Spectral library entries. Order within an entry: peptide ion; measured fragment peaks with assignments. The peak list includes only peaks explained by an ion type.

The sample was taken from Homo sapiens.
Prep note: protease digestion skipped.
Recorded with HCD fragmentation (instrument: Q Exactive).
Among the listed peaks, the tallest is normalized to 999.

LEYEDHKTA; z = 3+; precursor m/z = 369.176
84.0450 336 imm E-H2O
84.0814 191 imm K-NH3
86.0970 999 imm L/I
90.0554 39 y1
102.0553 200 imm E
110.0715 103 imm H
136.0757 239 imm Y
173.0920 51 y2-H2O
191.1026 73 y2
215.1390 189 a2
228.6328 13 y4++
243.1340 64 b2
286.1474 40 y5++
319.1980 50 y3
341.6570 14 y6-H2O++
381.1863 20 internal DHK
423.1904 29 y7-H2O++
432.1966 139 y7++
456.2614 45 y4
482.2360 14 internal DHKT
487.7096 186 y8-H2O++
496.7130 33 y8++
510.2345 33 internal EDHK
571.2886 123 y5
682.3137 14 y6-H2O
700.3240 69 y6
Est. probability: 99%

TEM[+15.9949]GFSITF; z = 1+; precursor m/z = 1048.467
86.0970 663 imm L/I
120.0809 356 imm F
231.0972 157 b2
267.1343 292 y2
378.1309 420 b3
449.2382 131 y4-H2O
518.2241 374 b5-CH4SO
554.2274 999 a5
564.2086 620 b5-H2O
582.2232 817 b5
605.2520 363 b6-CH4SO
651.2438 565 b6-H2O
669.2533 440 b6
754.3445 288 a7
764.3295 596 b7-H2O
782.3372 317 b7
818.3730 180 y7
819.3846 228 b8-CH4SO
865.3707 202 b8-H2O
883.3854 172 b8
Est. probability: 99%

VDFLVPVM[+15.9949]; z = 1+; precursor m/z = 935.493
70.0659 32 imm P
72.0815 44 imm V
86.0970 91 imm L/I
120.0810 51 imm F
166.0533 168 y1
169.1336 40 internal VP-CO
197.1285 99 internal VP
213.1598 12 internal LV
233.1665 15 internal FL-CO
261.1598 36 internal FL
263.1022 17 internal DF
265.1223 45 y2
298.1760 25 y3-CH4SO
360.2287 22 internal FLV
362.1739 999 b3
376.1866 84 internal DFL
447.2609 58 a4
461.2421 76 y4
475.2554 195 b4
546.3298 22 a5
574.3253 42 b5
Est. probability: 99%

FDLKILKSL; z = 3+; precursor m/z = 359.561
84.0813 98 imm K-NH3
86.0970 340 imm L/I
120.0810 999 imm F
132.1020 74 y1
201.1236 139 y2-H2O
219.1344 81 y2
235.1085 36 a2
263.1023 60 b2
347.2288 71 y3
351.2510 51 y6++
355.2686 35 internal LKI
407.7928 66 y7++
442.3027 56 y4-H2O
460.3141 84 y4
465.3043 126 y8++
470.2957 58 internal DLKI
573.3984 78 y5
701.4893 55 y6
Est. probability: 99%

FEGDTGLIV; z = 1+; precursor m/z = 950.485
72.0816 46 imm V
86.0970 215 imm L/I
120.0812 151 imm F
231.1703 87 y2
249.1229 79 a2
272.1604 364 internal TGL
274.1032 139 internal GDT
277.1182 281 b2
284.1969 66 internal GLI
302.0977 65 internal EGD
331.1248 64 internal GDTG
334.1392 114 b3
385.2447 185 internal TGLI
431.1524 49 b4-H2O
449.1653 361 b4
502.3242 54 y5
522.2211 57 a5
532.2036 146 b5-H2O
550.2144 222 b5
589.2282 125 b6-H2O
607.2360 250 b6
692.3247 530 a7
702.3088 614 b7-H2O
720.3195 999 b7
815.3925 204 b8-H2O
833.4012 295 b8
Est. probability: 99%

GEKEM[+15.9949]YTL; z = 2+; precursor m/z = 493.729
74.0607 413 imm T
84.0449 78 imm E-H2O
84.0815 113 imm K-NH3
86.0970 999 imm L/I
102.0554 146 imm E
132.1020 836 y1
136.0758 430 imm Y
159.0764 324 a2
187.0715 235 b2
215.1390 115 y2-H2O
233.1495 406 y2
237.1230 83 internal YT-CO
265.1169 85 internal YT
277.0858 49 internal EM[+15.9949]
296.1259 42 b5++
297.1547 19 b3-H2O
311.1065 24 internal M[+15.9949]Y
315.1673 20 b3
378.2037 23 y3-H2O
405.1781 209 internal KEM[+15.9949]
412.1544 17 internal M[+15.9949]YT
419.1746 76 b7-H2O++
426.1988 53 b4-H2O
428.1812 201 b7++
440.1510 20 internal EM[+15.9949]Y
444.2087 58 b4
484.7218 166 precursor-H2O++
527.2419 35 b5-CH4SO
568.2451 55 internal KEM[+15.9949]Y
573.2366 23 b5-H2O
591.2439 185 b5
690.3115 72 b6-CH4SO
726.3093 55 a6
736.3829 51 y6-CH4SO
754.3055 211 b6
782.3725 60 y6-H2O
791.3595 77 b7-CH4SO
800.3832 112 y6
827.3589 18 a7
837.3474 89 b7-H2O
855.3535 132 b7
Est. probability: 99%